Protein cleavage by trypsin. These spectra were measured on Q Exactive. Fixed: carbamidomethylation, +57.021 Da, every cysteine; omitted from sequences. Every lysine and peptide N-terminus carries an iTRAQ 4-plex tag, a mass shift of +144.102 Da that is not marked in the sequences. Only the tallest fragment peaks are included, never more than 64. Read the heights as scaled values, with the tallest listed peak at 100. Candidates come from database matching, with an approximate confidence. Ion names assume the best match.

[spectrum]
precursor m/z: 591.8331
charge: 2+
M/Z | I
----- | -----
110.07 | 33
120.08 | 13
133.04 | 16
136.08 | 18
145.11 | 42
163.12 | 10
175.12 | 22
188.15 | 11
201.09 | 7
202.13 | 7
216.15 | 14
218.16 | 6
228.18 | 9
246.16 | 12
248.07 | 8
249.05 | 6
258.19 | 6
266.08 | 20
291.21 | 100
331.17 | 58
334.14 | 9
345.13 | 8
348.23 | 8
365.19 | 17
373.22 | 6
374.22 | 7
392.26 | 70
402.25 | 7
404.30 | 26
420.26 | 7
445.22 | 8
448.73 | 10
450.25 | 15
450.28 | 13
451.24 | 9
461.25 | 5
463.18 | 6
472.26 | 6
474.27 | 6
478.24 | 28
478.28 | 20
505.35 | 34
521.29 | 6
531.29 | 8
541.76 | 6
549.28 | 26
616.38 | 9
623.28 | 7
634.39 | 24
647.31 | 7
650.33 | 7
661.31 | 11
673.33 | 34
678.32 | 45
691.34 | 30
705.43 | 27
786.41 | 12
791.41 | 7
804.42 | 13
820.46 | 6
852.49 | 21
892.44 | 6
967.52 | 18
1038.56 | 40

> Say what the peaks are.
Imm-F = 120.08; tag ion = 145.11; a1 = 188.15; AE internal = 201.09; b1 = 216.15; y1 = 291.21; b2 = 331.17; DFA internal = 334.14; y2 = 392.26; a3 = 450.25; DFAE internal = 463.18; b3 = 478.24; y3 = 505.35; a4 = 521.29; b4 = 549.28; y4-H2O = 616.38; y4 = 634.39; a5 = 650.33; b5 = 678.32; y5 = 705.43; b6 = 791.41; y6 = 852.49; y7 = 967.52

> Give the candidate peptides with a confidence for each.
ADFAEITK
Confidence in the match: 0.99

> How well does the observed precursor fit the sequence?
The computed m/z is 591.8341; the error is therefore -1.6 ppm.

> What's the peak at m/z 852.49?
The m/z 852.49 peak is y6, meaning the last 6 residues (FAEITK), charge 1+.

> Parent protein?
Albumin (Alb, P07724), residues 250 to 257.

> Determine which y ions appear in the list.
y1, y2, y3, y4, y5, y6 and y7.